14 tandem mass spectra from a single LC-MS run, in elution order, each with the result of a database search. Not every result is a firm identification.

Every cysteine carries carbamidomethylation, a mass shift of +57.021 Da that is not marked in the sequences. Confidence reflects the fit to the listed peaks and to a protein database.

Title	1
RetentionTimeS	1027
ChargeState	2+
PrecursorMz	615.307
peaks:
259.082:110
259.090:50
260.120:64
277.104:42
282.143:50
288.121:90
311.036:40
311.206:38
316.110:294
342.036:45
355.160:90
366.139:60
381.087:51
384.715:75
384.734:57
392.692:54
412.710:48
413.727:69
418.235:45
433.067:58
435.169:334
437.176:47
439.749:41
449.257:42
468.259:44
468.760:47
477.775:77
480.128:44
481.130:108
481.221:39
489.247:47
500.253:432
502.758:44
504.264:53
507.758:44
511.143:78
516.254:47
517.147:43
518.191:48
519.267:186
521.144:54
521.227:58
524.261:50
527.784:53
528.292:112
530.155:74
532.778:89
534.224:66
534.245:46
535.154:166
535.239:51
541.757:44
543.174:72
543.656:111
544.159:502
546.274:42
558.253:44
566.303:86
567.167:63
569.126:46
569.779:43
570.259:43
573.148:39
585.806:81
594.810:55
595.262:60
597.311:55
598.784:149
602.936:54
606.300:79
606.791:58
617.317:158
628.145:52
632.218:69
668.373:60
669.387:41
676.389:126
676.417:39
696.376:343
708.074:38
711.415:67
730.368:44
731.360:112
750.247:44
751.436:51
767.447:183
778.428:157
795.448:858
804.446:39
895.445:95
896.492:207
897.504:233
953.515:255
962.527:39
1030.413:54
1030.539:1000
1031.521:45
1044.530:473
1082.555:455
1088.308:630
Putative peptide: GQASRPVVTGEE
Match confidence: near certain, 99%
Mods: none
Calculated mass: 1228.6048 Da
Backbone bonds with an ion: 8 of 11
Protein's organism: Caulobacter vibrioides
Termini: one end was not made by the enzyme
Assignments: {"y2": 277.104, "y4": 435.169, "y5": 534.245, "y7": 730.368, "y10": 1044.530, "b5": 500.253, "b6": 597.311, "b7": 696.376, "b8": 795.448, "b9": 896.492, "b10": 953.515, "b11": 1082.555, "y2-H2O": 259.090, "y3-H2O": 316.110, "b8-NH3": 778.428, "b9-H2O++": 439.749, "b10-H2O++": 468.259, "b11-H2O++": 532.778, "a8": 767.447, "p-H2O++": 606.300, "p-NH3++": 606.791, "int TGE": 288.121, "b10-H2O++ 13C": 468.760}

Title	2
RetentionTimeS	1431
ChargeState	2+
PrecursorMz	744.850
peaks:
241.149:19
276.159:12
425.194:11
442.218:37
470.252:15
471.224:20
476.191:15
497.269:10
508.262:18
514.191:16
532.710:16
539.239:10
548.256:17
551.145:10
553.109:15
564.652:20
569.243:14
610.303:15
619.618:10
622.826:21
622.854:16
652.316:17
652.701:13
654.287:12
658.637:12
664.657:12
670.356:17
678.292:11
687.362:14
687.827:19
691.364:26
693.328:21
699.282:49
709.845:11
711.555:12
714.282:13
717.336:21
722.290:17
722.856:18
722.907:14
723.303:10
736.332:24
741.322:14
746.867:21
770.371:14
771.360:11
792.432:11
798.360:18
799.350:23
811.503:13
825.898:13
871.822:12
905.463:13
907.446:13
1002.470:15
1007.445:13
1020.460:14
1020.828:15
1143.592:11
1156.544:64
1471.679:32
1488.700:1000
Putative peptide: GGAFHNDVVCVGTR
Match confidence: likely, 80%
Assignments: {"y6": 691.364, "y8": 905.463, "y10": 1156.544, "y11++": 652.316, "y12++": 687.827, "b7": 699.282, "b8": 798.360, "y9-NH3": 1002.470, "p-NH3++": 736.332, "p": 1488.700}

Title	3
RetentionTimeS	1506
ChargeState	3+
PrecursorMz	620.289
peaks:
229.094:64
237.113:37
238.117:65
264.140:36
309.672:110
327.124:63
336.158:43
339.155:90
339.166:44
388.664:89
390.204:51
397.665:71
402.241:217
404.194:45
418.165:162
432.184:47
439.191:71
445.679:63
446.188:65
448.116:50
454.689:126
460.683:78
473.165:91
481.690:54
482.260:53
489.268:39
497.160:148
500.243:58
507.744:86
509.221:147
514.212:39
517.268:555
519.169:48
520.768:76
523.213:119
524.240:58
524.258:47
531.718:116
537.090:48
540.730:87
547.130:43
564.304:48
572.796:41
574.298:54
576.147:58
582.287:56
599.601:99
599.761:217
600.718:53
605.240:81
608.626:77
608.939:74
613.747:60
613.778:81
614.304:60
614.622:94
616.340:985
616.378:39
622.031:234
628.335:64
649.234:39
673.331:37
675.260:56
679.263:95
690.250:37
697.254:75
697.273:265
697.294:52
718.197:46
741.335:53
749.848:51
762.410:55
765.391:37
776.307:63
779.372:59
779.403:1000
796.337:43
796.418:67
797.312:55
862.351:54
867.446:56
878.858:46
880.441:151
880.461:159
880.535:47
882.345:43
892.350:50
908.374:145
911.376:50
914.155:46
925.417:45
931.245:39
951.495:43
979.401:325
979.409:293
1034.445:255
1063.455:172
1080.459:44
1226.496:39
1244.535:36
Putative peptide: SLHDQ(+0.98)DPNATYVDLNR
Match confidence: likely, 75%
Assignments: {"y3": 402.241, "y4": 517.268, "y5": 616.340, "y6": 779.403, "y6++": 390.204, "y7": 880.461, "y8": 951.495, "b6": 697.273, "b7++": 397.665, "b8": 908.374, "b8++": 454.689, "b9": 979.409, "b10": 1080.459, "b10++": 540.730, "y4-NH3": 500.243, "y9-H2O++": 524.258, "y10-H2O++": 572.796, "b6-H2O": 679.263, "b7-H2O": 776.307, "b7-H2O++": 388.664, "b8-H2O++": 445.679, "b9-NH3++": 481.690, "b10-H2O++": 531.718, "b11-NH3": 1226.496, "b11-NH3++": 613.747, "p-NH3+++": 614.622, "int HDQ(+0.98)D": 497.160}

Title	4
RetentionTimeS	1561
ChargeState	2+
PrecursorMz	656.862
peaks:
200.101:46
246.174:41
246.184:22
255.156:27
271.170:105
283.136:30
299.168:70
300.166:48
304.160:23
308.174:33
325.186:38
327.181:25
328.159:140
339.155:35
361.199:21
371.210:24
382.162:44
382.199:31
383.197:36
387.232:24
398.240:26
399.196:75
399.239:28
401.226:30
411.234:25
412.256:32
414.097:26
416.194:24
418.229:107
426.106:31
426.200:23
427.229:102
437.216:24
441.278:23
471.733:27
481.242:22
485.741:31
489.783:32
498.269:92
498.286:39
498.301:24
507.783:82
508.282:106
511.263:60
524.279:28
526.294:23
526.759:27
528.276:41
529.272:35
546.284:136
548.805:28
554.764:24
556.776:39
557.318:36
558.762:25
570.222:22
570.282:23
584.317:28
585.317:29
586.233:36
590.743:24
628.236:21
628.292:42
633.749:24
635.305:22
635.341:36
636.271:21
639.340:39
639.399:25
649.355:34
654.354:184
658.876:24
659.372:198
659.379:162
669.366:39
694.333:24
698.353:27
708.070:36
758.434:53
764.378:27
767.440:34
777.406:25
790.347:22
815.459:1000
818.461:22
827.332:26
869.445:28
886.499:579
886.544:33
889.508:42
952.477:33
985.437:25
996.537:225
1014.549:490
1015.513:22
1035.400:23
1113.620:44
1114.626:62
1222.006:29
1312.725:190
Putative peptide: GAAVQAGVLQGDVK
Match confidence: near certain, 99%
Mods: none
Calculated mass: 1311.7147 Da
Backbone bonds with an ion: 9 of 13
Protein's organism: Caulobacter vibrioides
Termini: one end was not made by the enzyme
Assignments: {"y2": 246.184, "y4": 418.229, "y5": 546.284, "y6": 659.372, "y7": 758.434, "y8": 815.459, "y9": 886.499, "y10": 1014.549, "y10++": 507.783, "y11": 1113.620, "y11++": 557.318, "b3": 200.101, "b4": 299.168, "b5": 427.229, "b6": 498.269, "b8": 654.354, "b9": 767.440, "y5-H2O": 528.276, "y7-NH3++": 371.210, "y10-H2O": 996.537, "y11-NH3++": 548.805, "y12-NH3++": 584.317, "b6-NH3": 481.242, "p": 1312.725, "int GVLQ": 398.240}

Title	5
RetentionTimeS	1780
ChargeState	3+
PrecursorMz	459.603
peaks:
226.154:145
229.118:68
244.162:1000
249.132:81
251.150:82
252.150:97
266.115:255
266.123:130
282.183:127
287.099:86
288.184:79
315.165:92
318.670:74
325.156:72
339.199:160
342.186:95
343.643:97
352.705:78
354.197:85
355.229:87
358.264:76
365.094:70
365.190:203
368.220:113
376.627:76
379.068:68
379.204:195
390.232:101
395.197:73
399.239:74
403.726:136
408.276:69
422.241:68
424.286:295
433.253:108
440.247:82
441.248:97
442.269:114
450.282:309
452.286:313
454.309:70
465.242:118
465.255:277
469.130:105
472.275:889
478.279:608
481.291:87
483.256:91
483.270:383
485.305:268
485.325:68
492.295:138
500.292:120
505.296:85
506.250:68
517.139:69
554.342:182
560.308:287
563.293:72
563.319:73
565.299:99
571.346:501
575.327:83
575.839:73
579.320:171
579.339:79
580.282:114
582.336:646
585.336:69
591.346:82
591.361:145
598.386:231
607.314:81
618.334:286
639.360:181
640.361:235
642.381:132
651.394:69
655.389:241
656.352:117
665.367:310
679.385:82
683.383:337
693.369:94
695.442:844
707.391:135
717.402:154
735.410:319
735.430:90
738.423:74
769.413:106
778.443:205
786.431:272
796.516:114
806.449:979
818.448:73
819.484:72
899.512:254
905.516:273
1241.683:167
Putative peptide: VGAHILSGAVIDPK
Match confidence: near certain, 99%
Mods: none
Calculated mass: 1375.7823 Da
Backbone bonds with an ion: 9 of 13
Protein's organism: Caulobacter vibrioides
Termini: one end was not made by the enzyme
Assignments: {"y2": 244.162, "y4": 472.275, "y5": 571.346, "y6": 642.381, "y8": 786.431, "y9": 899.512, "y11++": 575.327, "y13++": 639.360, "b4": 365.190, "b5": 478.279, "b6": 591.361, "b8": 735.410, "b9": 806.449, "b9++": 403.726, "b10": 905.516, "y2-H2O": 226.154, "y8-NH3": 769.413, "y9-H2O++": 441.248, "b8-H2O": 717.402, "a5": 450.282, "int GAH": 266.123, "int SGAV": 315.165, "int GAHI": 379.204}

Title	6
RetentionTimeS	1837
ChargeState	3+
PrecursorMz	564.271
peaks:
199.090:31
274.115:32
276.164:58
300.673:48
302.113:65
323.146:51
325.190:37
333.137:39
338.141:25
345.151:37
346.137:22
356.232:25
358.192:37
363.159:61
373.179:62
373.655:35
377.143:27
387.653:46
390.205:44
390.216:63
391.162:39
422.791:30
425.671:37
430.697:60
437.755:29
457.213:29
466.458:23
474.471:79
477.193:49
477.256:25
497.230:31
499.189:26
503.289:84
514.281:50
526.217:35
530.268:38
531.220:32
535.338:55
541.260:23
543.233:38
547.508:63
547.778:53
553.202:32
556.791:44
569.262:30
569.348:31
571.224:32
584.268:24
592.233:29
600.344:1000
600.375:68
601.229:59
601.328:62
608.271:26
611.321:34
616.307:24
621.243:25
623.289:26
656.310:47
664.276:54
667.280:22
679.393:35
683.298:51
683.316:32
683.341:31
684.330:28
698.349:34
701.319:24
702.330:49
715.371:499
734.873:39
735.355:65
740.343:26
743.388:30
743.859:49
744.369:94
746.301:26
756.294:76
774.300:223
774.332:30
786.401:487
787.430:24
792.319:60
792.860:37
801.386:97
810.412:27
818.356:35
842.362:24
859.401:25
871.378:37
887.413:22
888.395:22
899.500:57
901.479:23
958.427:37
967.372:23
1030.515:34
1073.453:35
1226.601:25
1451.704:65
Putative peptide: ADGFGDTQIADPLNTR
Match confidence: near certain, 99%
Mods: none
Calculated mass: 1689.7958 Da
Backbone bonds with an ion: 9 of 15
Protein's organism: Caulobacter vibrioides
Termini: one end was not made by the enzyme
Assignments: {"y2": 276.164, "y3": 390.205, "y4": 503.289, "y5": 600.344, "y5++": 300.673, "y6": 715.371, "y6++": 358.192, "y7": 786.401, "y8": 899.500, "y9++": 514.281, "b4": 391.162, "b8": 792.319, "y3-NH3": 373.179, "y6-NH3": 698.349, "y11-NH3": 1226.601, "y14-H2O++": 743.859, "y14-NH3++": 744.369, "y15-H2O++": 801.386, "b8-H2O": 774.300, "b10-H2O": 958.427, "b11-H2O": 1073.453, "int DGFG": 377.143}

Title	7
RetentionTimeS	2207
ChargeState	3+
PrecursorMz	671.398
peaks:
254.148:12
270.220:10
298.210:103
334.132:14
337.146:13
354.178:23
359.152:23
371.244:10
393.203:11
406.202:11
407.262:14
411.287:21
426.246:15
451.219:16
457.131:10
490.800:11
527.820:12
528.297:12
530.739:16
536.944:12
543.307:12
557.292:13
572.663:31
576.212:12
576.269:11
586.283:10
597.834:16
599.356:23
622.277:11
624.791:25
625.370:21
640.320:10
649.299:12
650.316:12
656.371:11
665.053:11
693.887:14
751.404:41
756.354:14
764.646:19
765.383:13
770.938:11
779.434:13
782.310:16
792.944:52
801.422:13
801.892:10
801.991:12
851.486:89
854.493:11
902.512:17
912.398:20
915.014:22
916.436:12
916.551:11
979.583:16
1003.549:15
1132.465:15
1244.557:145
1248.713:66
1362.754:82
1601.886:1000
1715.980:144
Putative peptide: ALLIPAANPTAKPVVFHPR
Match confidence: very likely, 90%
Mods: none
Calculated mass: 2011.1731 Da
Backbone bonds with an ion: 6 of 18
Protein's organism: Caulobacter vibrioides
Termini: one end was not made by the enzyme
Assignments: {"y7": 851.486, "y7++": 426.246, "y8": 979.583, "y11": 1248.713, "y12": 1362.754, "y15": 1601.886, "b3": 298.210, "a3": 270.220, "int PAAN": 354.178}

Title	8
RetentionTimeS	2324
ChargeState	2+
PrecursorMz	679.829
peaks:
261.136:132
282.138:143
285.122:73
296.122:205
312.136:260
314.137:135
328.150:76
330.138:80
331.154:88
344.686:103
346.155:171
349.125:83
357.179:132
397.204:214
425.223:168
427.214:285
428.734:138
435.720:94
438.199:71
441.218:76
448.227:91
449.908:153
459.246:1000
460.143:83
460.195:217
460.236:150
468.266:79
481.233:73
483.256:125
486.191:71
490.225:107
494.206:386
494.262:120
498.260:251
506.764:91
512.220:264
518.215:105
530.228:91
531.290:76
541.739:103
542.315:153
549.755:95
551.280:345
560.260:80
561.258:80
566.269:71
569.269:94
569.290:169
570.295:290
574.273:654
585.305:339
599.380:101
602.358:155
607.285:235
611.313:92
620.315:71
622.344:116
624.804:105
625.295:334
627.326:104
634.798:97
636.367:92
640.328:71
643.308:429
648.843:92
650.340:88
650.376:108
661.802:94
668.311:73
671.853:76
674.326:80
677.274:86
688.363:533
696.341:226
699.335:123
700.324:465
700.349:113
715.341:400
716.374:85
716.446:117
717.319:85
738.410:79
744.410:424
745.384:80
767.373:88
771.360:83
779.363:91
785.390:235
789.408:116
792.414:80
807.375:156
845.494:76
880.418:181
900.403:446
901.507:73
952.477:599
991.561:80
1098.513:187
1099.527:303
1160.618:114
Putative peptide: EAPMTIAADPTLE
Match confidence: very likely, 85%
Mods: none
Calculated mass: 1357.6435 Da
Backbone bonds with an ion: 5 of 12
Protein's organism: Caulobacter vibrioides
Termini: one end was not made by the enzyme
Assignments: {"y4": 459.246, "y5": 574.273, "b5": 530.228, "b6": 643.308, "b8": 785.390, "b9": 900.403, "b11": 1098.513, "b5-H2O": 512.220, "b6-H2O": 625.295, "b7-H2O": 696.341, "b8-H2O": 767.373, "int DPT-H2O": 296.122, "int DPT": 314.137, "int PMTIAA": 585.305}

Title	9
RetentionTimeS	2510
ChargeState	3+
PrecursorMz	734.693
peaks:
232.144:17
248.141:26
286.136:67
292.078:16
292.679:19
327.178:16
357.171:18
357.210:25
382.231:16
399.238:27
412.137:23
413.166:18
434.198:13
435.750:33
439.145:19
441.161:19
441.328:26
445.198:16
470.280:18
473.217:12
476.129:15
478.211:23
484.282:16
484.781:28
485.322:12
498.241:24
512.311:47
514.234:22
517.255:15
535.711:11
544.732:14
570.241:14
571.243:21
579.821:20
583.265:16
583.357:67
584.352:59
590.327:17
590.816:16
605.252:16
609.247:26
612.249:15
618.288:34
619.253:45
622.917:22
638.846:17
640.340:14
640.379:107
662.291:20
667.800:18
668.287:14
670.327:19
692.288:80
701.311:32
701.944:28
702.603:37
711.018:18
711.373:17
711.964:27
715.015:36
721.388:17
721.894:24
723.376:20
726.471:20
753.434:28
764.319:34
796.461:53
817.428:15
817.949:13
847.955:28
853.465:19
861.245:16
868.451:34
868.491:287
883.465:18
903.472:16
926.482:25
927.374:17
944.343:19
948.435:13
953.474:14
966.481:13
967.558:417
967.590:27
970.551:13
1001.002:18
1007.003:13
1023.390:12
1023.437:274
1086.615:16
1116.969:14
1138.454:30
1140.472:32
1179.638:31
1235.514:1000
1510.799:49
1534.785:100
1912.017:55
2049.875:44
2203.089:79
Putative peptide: REILAGLDVPDPYASDEEGR
Match confidence: near certain, 99%
Mods: none
Calculated mass: 2201.0600 Da
Backbone bonds with an ion: 12 of 19
Protein's organism: Caulobacter vibrioides
Termini: one end was not made by the enzyme
Assignments: {"y2": 232.144, "y5": 605.252, "y6": 692.288, "y9": 1023.437, "y10": 1138.454, "y11": 1235.514, "y12++": 667.800, "b3": 399.238, "b4": 512.311, "b5": 583.357, "b6": 640.379, "b8": 868.491, "b9": 967.558, "b9++": 484.282, "b11": 1179.638, "b11++": 590.327, "b12++": 638.846, "b14": 1510.799, "y11-H2O++": 609.247, "b13-H2O++": 711.373}

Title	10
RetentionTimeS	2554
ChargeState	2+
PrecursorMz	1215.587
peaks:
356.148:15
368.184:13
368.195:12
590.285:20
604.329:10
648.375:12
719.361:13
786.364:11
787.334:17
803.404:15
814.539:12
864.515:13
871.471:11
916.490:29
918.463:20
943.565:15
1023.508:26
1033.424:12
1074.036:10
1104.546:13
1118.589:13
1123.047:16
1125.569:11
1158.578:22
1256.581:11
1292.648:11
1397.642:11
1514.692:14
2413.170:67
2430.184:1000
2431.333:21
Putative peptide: NATVGFNVIGTTSSYAQDTNQ(+0.98)LK
Match confidence: toss-up, 45%
Other contenders: NATVGFNVIGTTSSYAQDTN(+0.98)QLK, toss-up, 45%
Positional isomers that this scan does not fully resolve.
Assignments, assuming the first: {"y5": 604.329, "y6": 719.361, "y8": 918.463, "y14": 1514.692, "y21++": 1123.047, "y22++": 1158.578, "b6": 590.285, "b8": 803.404, "b9": 916.490, "b4-H2O": 368.195, "b8-NH3": 786.364, "p": 2430.184}

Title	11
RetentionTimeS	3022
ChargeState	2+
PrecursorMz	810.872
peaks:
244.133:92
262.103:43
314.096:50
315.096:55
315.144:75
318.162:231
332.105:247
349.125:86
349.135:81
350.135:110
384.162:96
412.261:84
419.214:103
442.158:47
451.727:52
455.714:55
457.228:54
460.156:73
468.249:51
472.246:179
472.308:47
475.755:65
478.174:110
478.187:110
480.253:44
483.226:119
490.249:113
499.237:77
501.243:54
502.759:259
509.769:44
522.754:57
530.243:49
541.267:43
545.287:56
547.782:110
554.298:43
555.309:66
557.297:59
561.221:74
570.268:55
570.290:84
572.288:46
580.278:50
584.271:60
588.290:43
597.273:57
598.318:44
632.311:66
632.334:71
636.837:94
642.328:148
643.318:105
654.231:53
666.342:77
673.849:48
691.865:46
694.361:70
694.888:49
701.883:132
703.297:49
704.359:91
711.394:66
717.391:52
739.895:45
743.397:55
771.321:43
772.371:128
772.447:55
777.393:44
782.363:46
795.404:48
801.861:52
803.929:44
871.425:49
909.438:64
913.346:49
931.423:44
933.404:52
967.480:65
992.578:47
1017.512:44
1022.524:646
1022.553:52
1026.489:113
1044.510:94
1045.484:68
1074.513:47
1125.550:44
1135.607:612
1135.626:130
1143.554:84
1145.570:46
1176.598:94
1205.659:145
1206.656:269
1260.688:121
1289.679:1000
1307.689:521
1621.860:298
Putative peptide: AGWSVSDLDLVESNE
Match confidence: very likely, 90%
Mods: none
Calculated mass: 1619.7315 Da
Backbone bonds with an ion: 8 of 14
Protein's organism: Caulobacter vibrioides
Termini: one end was not made by the enzyme
Assignments: {"y2": 262.103, "y3": 349.135, "y4": 478.174, "b3": 315.144, "b5": 501.243, "b7": 703.297, "b9": 931.423, "b10": 1044.510, "b11": 1143.554, "y3-NH3": 332.105, "y4-H2O": 460.156, "b4-H2O": 384.162, "b5-H2O": 483.226, "b6-H2O": 570.268, "b10-H2O": 1026.489, "b11-H2O": 1125.550, "p-H2O++": 801.861}

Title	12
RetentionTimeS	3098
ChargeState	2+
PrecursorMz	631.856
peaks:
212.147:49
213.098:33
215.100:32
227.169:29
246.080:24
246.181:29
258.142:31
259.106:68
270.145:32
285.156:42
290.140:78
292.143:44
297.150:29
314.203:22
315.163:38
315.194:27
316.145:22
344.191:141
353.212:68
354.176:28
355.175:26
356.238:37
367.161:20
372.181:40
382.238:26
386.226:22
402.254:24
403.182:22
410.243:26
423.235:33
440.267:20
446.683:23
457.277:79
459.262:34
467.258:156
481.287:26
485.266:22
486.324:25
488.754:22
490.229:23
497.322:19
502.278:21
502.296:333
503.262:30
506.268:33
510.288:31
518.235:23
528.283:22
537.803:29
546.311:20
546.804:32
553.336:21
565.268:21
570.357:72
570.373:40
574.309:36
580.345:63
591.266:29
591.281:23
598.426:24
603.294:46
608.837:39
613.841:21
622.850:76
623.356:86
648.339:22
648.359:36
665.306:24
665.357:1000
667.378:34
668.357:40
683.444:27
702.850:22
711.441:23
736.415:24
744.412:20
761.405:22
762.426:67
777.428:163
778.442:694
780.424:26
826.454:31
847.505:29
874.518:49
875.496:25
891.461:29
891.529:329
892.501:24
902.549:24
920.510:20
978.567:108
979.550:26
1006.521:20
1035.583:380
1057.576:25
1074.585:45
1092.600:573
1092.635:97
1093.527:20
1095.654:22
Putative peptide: GIGGSLLYLVDR
Match confidence: near certain, 99%
Mods: none
Calculated mass: 1261.7030 Da
Backbone bonds with an ion: 8 of 11
Protein's organism: Caulobacter vibrioides
Termini: one end was not made by the enzyme
Assignments: {"y4": 502.296, "y5": 665.357, "y6": 778.442, "y7": 891.529, "y8": 978.567, "y9": 1035.583, "y10": 1092.600, "y10++": 546.804, "b4": 285.156, "b5": 372.181, "b6": 485.266, "b8": 761.405, "b9": 874.518, "y5-NH3": 648.339, "y10-H2O": 1074.585, "y10-H2O++": 537.803, "b5-H2O": 354.176, "b6-H2O": 467.258, "b7-H2O": 580.345, "a5": 344.191, "a6": 457.277, "p-H2O++": 622.850, "p-NH3++": 623.356, "int VD": 215.100, "int GSL": 258.142, "int IGGS": 315.163}

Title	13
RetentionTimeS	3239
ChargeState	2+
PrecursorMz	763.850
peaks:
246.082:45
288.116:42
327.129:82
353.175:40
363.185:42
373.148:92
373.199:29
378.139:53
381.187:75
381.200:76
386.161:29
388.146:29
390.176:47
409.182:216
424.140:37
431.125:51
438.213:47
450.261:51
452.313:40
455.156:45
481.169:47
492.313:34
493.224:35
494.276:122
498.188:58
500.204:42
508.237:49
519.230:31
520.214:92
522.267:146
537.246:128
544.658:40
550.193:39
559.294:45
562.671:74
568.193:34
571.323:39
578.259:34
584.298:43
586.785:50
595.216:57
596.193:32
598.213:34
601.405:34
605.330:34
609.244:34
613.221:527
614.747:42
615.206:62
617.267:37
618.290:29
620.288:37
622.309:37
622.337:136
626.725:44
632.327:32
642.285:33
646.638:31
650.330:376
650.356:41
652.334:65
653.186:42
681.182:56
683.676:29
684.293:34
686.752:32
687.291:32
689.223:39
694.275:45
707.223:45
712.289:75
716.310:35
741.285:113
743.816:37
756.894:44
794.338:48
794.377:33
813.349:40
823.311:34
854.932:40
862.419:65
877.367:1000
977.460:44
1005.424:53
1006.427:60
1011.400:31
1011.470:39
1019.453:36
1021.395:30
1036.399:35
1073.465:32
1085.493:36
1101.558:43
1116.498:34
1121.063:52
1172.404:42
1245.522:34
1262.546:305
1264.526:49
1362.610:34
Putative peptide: GFGFIQPDNGGGDVF
Match confidence: likely, 70%
Assignments: {"y9": 877.367, "y10": 1005.424, "b4": 409.182, "b5": 522.267, "b6": 650.330, "b8": 862.419, "b13": 1262.546, "b6-H2O": 632.327, "b11-NH3": 1073.465, "b13-NH3": 1245.522, "a5": 494.276, "a6": 622.337, "int PDN": 327.129, "y10 13C": 1006.427}

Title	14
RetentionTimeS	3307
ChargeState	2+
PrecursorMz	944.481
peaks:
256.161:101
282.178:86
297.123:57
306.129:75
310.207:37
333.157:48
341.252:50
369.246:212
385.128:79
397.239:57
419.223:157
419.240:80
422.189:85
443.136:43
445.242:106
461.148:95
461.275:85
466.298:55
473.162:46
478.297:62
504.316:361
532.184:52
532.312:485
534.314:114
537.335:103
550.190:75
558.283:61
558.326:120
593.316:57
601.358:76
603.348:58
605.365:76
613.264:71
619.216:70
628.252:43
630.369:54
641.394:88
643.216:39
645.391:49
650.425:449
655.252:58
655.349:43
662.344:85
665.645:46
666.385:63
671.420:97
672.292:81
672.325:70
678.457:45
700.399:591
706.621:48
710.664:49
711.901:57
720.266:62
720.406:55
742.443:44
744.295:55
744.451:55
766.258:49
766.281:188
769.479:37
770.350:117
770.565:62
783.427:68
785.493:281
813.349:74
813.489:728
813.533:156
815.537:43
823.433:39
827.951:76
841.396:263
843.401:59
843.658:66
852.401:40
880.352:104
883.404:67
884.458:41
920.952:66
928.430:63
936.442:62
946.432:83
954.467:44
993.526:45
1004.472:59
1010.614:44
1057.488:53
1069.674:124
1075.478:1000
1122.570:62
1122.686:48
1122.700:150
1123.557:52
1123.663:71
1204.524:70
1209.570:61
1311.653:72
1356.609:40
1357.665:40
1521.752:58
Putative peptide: LAALYPAIPVISEEDASE
Match confidence: very likely, 90%
Mods: none
Calculated mass: 1886.9513 Da
Backbone bonds with an ion: 8 of 17
Protein's organism: Caulobacter vibrioides
Termini: one end was not made by the enzyme
Assignments: {"y3": 306.129, "y5": 550.190, "y7": 766.281, "y10": 1075.478, "b3": 256.161, "b4": 369.246, "b5": 532.312, "b7": 700.399, "b8": 813.489, "b11": 1122.686, "y5-H2O": 532.184, "y10-H2O": 1057.488, "a4": 341.252, "a5": 504.316, "a8": 785.493, "int PAI": 282.178, "int ALYP": 445.242, "int SEED": 461.148, "int PAIPV": 478.297}

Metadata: Source species: Caulobacter vibrioides NA1000. The digestion used trypsin. The data come from timsTOF Pro.